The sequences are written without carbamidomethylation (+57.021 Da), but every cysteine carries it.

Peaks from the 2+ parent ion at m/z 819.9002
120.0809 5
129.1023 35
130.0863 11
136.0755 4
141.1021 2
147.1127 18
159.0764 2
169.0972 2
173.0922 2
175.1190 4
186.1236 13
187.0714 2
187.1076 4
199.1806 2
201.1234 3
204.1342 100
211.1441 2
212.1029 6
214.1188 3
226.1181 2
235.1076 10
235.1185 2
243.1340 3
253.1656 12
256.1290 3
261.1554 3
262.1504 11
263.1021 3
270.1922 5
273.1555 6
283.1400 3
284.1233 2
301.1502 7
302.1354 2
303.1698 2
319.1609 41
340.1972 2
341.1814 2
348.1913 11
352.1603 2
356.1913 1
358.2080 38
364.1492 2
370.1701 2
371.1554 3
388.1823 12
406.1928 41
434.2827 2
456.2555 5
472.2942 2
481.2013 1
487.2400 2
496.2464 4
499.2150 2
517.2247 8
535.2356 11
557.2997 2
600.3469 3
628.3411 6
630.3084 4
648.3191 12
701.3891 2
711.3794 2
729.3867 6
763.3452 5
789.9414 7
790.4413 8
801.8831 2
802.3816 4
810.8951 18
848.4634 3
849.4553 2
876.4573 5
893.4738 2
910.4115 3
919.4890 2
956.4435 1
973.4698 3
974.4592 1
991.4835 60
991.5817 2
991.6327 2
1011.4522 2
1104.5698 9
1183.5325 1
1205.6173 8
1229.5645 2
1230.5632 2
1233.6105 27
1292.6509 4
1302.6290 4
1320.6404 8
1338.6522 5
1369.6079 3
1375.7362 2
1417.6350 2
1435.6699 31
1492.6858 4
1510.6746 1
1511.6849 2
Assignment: LRGETATFDIESN(+0.98)GK (prob. 99%)
Mods: deamidation on N13; Calculated mass: 1637.7897 Da; Backbone bonds with an ion: 12 of 14; Precursor neutral mass: 1637.786 Da
Explained peaks: y1 147.1127; y2 204.1342; y3 319.1609; y4 406.1928; y5 535.2356; y6 648.3191; y7 763.3452; y8 910.4115; y13 1369.6079; b2 270.1922; b4 456.2555; b5 557.2997; b6 628.3411; b7 729.3867; b8 876.4573; b9 991.4835; b9++ 496.2464; b10 1104.5698; b11 1233.6105; b12 1320.6404; b13 1435.6699; b14 1492.6858; y1-H2O 129.1023; y1-NH3 130.0863; y2-H2O 186.1236; y2-NH3 187.1076; y3-H2O 301.1502; y3-NH3 302.1354; y4-H2O 388.1823; y5-H2O 517.2247; y6-H2O 630.3084; b2-NH3 253.1656; b7-H2O 711.3794; b7-H2O++ 356.1913; b9-H2O 973.4698; b9-NH3 974.4592; b9-H2O++ 487.2400; b12-H2O 1302.6290; a6 600.3469; a7 701.3891; a8 848.4634; a11 1205.6173; a12 1292.6509; p-H2O++ 810.8951; int(GE-CO) 159.0764; int(TA) 173.0922; int(GE) 187.0714; int(FD-CO) 235.1076; int(IE) 243.1340; int(FD) 263.1021; int(TFD) 364.1492; F immonium 120.0809

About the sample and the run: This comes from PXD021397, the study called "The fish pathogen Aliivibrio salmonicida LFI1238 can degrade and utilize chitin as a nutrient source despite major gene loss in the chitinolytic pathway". The origin of the sample is Aliivibrio salmonicida LFI1238. Recorded for this sample: strain: LFI1238; medium: minimal medium with 1% beta-chitin as sole carbon source; time: mid-exponential phase. Digestion: trypsin. How were the spectra acquired? On Q Exactive, using HCD.